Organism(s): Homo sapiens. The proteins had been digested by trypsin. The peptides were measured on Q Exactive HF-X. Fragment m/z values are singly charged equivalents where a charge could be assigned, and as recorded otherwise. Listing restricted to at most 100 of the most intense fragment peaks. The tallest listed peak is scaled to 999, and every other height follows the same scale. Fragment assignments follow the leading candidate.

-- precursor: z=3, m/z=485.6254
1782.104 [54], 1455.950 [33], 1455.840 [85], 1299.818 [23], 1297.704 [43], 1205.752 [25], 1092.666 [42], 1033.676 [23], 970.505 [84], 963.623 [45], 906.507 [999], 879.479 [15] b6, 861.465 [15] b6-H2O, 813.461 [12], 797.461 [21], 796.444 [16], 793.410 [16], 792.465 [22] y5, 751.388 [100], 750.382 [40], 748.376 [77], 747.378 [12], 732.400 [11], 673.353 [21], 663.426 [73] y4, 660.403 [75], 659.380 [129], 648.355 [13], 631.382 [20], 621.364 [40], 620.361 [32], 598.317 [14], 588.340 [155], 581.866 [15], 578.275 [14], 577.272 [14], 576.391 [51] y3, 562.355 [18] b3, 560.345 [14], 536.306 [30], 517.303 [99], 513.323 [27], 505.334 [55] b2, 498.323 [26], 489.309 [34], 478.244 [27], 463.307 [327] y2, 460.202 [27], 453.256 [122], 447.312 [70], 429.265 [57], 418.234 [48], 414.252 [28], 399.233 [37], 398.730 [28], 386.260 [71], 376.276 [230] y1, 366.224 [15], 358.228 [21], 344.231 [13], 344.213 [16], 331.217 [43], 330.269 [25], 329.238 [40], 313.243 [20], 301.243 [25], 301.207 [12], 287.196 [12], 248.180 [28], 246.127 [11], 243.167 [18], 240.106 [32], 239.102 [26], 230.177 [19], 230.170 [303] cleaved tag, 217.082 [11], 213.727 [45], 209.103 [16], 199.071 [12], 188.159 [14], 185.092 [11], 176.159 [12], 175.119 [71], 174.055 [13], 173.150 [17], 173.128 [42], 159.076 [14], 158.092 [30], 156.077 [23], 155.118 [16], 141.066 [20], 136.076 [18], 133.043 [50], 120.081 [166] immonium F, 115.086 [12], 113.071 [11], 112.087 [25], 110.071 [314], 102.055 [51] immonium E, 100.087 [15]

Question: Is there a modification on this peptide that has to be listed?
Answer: Yep: a TMT 6/10/11-plex tag on K2 and a TMT 6/10/11-plex tag on K9.

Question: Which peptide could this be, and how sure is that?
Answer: FK[+229.1629]GTESISK[+229.1629]
Estimated probability: 99%